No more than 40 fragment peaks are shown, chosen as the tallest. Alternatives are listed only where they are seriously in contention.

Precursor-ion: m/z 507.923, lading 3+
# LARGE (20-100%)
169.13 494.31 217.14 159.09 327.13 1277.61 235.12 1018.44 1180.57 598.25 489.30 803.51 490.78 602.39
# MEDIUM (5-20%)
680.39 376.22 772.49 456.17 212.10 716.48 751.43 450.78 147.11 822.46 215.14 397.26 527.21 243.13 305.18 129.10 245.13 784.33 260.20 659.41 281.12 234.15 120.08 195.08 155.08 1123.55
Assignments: y1 +K = 147.11, y2 +I = 260.20, y3 +H = 397.26, y4 +P = 494.31, y5 +W = 680.39, y6 +A = 751.43, y6++ = 376.22, y7 +A = 822.46, y10 +GDE = 1123.55, y11 +G = 1180.57, b2 +LM = 245.13, y1-H2O = 129.10, a2 = 217.14, int(PG) = 155.08, int(PGG) = 212.10, int(PH) = 235.12, int(PGGD) = 327.13, int(PGGDE) = 456.17, int(PGGDEA) = 527.21, imm. W = 159.09
Peptide matches:
- LMPGGDEAAWPHIK	confident
Mods: none; Chemical formula: C69H104N18O19S; Calculated monoisotopic mass: 1520.7446 Da; Bond coverage: 10 of 13; Protein: 6-phosphogluconate dehydrogenase, decarboxylating (SMACR_02832, A0A8S9A005); Position in protein: 143-156

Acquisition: The sample was obtained from Sordaria macrospora. Sample details: strain: R19027 (wild type); genotype: wild type; genome: PRJNA391581; material: mycelium; time: 7 days; medium: BMM liquid medium; method: trypsin digestion, pH 8. Digestion was done with trypsin.